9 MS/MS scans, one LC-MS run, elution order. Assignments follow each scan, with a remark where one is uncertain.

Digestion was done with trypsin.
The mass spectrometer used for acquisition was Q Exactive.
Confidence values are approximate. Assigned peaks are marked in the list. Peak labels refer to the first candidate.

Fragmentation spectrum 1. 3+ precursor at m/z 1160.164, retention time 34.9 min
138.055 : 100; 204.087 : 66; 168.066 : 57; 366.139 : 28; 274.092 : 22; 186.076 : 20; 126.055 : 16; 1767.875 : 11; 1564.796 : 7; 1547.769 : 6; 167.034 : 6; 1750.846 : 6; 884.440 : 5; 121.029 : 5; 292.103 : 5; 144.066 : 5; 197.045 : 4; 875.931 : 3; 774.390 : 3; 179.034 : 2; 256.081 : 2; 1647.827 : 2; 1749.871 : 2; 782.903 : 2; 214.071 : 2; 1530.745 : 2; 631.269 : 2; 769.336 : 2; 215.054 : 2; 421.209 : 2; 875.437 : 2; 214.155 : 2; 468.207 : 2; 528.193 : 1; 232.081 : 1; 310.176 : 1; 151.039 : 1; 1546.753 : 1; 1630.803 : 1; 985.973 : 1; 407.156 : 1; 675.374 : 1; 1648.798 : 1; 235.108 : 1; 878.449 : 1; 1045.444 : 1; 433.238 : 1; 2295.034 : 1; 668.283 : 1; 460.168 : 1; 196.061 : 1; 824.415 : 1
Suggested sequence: unassigned

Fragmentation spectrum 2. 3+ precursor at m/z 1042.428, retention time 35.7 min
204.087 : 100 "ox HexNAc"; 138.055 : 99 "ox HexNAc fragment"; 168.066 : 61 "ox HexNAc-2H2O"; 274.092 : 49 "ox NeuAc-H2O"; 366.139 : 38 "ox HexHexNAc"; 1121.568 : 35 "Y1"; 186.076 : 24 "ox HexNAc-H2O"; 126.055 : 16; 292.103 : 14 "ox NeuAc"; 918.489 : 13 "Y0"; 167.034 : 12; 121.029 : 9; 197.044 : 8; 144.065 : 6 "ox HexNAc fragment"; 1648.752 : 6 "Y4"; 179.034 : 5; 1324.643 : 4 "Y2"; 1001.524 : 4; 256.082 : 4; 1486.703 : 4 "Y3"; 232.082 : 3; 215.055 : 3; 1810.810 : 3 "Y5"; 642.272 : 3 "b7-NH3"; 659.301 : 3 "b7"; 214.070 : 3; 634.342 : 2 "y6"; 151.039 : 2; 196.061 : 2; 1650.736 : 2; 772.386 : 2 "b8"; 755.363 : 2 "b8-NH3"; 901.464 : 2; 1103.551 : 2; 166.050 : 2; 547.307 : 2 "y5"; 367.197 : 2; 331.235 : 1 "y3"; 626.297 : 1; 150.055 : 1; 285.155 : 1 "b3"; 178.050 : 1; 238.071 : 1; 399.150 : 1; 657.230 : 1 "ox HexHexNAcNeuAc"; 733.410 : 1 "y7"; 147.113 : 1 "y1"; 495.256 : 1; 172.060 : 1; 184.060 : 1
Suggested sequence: AN[Glycan:HexNAc4Hex5NeuAc2]VSSEALK isolated at M+2
P(correct): 0.90
Bonds covered: 6 of 8 | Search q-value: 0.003 | Order not shown by the fragments: A1-N2, S5-E6

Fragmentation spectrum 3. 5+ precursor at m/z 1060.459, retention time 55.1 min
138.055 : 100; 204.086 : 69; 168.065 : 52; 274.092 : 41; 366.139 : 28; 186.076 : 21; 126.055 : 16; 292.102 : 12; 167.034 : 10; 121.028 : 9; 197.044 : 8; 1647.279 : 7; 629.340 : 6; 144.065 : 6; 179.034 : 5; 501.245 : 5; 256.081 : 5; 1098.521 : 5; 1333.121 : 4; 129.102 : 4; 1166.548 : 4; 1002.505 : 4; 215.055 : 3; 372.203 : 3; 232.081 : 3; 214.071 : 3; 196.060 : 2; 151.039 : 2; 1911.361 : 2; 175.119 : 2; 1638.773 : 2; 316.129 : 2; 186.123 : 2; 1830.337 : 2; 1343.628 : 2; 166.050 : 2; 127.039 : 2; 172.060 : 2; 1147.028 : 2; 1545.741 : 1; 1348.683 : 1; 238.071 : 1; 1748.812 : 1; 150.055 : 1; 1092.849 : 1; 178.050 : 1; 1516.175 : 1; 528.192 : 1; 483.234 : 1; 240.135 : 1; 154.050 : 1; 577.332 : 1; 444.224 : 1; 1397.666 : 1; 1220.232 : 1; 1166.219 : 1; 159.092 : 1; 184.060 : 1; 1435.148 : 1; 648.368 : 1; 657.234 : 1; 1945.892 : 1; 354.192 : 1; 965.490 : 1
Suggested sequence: unidentified

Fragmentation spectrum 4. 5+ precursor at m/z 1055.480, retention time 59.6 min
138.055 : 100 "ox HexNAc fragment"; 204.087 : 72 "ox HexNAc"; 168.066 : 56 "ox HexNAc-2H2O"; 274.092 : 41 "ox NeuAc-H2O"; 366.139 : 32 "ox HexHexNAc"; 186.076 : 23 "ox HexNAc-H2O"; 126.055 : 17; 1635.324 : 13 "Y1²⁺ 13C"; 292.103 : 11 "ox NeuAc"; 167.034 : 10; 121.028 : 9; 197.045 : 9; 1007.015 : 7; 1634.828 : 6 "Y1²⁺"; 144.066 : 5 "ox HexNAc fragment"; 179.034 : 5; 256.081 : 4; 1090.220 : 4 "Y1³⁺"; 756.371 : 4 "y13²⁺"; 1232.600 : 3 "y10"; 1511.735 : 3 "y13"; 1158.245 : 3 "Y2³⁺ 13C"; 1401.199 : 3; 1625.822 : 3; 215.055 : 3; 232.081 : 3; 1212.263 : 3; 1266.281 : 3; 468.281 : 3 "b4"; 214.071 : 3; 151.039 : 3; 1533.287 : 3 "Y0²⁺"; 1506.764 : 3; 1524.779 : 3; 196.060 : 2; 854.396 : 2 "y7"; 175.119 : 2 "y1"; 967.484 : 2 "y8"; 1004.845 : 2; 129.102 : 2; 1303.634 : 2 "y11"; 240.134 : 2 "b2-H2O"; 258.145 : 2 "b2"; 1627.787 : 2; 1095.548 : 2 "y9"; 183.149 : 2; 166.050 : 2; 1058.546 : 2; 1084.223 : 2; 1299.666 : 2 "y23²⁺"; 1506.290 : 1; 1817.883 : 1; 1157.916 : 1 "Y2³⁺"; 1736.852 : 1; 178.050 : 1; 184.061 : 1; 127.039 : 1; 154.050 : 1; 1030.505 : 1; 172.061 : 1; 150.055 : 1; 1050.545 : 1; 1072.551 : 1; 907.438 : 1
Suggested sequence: EKPIPNKTVFVSVDAHAHQLSFTTNER carrying about 2206 Da of N-glycan of unsettled composition, taking the precursor as the M+2 isotope peak
P(correct): 0.90

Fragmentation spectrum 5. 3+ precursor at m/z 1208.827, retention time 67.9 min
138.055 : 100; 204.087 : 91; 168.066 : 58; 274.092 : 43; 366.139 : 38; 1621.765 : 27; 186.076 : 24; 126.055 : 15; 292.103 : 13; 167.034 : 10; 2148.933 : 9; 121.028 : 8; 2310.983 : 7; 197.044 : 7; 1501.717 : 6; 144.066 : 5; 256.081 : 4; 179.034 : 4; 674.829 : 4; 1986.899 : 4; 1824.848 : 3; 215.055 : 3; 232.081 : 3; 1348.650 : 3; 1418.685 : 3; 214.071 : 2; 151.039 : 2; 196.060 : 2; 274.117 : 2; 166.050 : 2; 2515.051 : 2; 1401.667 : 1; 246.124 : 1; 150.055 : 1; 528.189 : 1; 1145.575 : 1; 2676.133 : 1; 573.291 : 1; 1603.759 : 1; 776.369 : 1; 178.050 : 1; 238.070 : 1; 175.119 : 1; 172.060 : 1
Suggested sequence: no confident match

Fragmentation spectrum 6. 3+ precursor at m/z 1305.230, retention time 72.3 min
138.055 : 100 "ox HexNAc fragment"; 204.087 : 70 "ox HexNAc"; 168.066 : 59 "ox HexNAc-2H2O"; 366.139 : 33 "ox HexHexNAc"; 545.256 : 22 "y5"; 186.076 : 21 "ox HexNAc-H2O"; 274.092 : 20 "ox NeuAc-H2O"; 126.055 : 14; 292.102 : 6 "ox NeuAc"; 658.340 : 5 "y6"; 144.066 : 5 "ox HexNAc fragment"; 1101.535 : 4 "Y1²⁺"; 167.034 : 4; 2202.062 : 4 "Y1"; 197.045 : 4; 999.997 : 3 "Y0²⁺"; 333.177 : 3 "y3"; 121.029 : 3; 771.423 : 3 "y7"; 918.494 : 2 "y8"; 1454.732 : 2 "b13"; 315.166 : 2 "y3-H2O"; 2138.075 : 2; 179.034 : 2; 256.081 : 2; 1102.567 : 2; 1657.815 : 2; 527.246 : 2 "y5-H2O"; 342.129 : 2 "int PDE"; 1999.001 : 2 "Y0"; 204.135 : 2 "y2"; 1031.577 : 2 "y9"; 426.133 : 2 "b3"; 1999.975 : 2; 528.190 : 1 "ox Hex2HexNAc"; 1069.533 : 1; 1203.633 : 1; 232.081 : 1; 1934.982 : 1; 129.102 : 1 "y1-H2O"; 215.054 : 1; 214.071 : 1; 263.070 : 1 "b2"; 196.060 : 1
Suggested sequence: M[Oxidation]DYKGN[Glycan:HexNAc4Hex5NeuAc1]ATALFLLPDEGK isolated at M+1
P(correct): 0.90
Bonds covered: 9 of 17 | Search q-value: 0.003 | Order not shown by the fragments: M1-D2, K4-A9, P14-D15, G17-K18

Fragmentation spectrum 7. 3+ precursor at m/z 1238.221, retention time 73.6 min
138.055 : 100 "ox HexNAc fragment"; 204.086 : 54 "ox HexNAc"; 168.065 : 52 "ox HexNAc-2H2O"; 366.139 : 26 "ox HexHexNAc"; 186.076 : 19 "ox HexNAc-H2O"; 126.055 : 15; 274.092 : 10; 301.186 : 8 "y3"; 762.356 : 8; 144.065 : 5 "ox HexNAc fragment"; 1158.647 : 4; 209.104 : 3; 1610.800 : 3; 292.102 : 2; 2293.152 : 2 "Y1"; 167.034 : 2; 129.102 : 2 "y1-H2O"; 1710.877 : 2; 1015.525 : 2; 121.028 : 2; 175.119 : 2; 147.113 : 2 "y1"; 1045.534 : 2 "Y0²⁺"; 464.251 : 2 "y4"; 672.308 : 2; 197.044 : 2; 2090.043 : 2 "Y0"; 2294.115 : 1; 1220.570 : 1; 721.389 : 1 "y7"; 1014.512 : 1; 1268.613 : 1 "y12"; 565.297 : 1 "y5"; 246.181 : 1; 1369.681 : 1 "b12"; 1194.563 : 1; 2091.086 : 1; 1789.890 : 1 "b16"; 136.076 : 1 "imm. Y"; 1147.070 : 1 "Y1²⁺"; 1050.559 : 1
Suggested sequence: KAFITNFSMTIDGVTYPGK plus an N-glycan near 1623 Da; its composition is open
P(correct): 0.90

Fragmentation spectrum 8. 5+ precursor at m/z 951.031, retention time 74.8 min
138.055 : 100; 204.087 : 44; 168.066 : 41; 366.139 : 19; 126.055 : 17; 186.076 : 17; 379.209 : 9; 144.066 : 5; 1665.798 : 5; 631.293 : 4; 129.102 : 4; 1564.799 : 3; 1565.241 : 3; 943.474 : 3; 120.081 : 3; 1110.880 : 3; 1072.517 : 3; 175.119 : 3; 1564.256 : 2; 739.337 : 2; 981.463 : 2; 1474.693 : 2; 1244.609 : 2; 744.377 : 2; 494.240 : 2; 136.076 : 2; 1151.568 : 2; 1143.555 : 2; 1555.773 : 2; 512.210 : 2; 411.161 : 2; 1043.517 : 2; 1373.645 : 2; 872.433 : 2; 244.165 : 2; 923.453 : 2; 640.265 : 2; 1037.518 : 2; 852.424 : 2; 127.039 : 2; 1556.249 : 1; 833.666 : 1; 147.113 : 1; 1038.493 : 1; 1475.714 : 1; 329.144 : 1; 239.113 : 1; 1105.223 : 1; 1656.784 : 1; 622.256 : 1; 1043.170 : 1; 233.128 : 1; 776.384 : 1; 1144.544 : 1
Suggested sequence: no confident match

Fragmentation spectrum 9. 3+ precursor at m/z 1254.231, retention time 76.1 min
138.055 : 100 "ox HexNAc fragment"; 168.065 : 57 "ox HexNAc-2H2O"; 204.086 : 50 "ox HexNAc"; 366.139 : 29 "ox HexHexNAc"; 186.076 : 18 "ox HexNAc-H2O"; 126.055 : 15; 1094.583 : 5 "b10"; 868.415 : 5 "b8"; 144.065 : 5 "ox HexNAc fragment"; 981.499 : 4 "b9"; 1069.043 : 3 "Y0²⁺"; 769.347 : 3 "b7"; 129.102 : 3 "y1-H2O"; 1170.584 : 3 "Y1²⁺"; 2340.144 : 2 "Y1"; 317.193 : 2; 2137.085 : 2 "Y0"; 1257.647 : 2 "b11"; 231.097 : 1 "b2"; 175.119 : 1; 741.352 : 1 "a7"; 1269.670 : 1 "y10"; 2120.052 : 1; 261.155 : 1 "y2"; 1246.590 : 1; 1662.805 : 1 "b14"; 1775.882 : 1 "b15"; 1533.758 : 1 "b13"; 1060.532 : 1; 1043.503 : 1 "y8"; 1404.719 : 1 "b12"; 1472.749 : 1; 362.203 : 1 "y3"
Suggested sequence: TEVSTNHVLIYFEELTN[Glycan:HexNAc4Hex5]K isolated at M+1
P(correct): 0.90
Bonds covered: 11 of 17 | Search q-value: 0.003 | Order not shown by the fragments: T1-E2, V3-H7, N17-K18